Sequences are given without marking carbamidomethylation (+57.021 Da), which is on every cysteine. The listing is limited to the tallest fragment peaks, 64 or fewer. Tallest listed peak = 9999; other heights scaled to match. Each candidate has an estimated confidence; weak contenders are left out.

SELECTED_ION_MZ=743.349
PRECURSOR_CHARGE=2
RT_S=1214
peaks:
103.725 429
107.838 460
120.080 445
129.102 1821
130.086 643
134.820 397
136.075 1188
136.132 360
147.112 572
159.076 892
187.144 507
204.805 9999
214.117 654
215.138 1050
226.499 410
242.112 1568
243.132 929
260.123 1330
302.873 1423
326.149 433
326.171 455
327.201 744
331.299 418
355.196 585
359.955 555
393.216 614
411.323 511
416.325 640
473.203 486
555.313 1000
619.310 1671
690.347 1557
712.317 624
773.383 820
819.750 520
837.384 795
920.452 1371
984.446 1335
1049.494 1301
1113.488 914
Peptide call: TGTLEFM(ox)APEM(ox)VK
Conf.: 99%
Alternatives: n/a
Explained intensity: 46%; Backbone bonds with an ion: 9 of 12; Protein: Striated muscle-specific serine/threonine-protein kinase (Speg, Q62407); Protein positions: 3117-3129; Order taken from the database: T1-G2, P9-E10, M11-V12
Interpreted peaks: 147.112 -> y1, 393.216 -> y3, 619.310 -> y5, 690.347 -> y6, 837.384 -> y7, 984.446 -> y8, 1113.488 -> y9, 159.076 -> b2, 260.123 -> b3, 129.102 -> y1-18, 130.086 -> y1-17, 555.313 -> y5-64, 773.383 -> y7-64, 920.452 -> y8-64, 1049.494 -> y9-64, 242.112 -> b3-18, 355.196 -> b4-18, 473.203 -> internal PEM(ox)V, 120.080 -> imm. F

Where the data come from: The sample comes from Mus musculus. Experimental condition: genotype: wild type; treatment: anti-MCCA antibody pull-down. Digestion protease: trypsin. The instrument in this experiment was Q Exactive; ions were fragmented by HCD.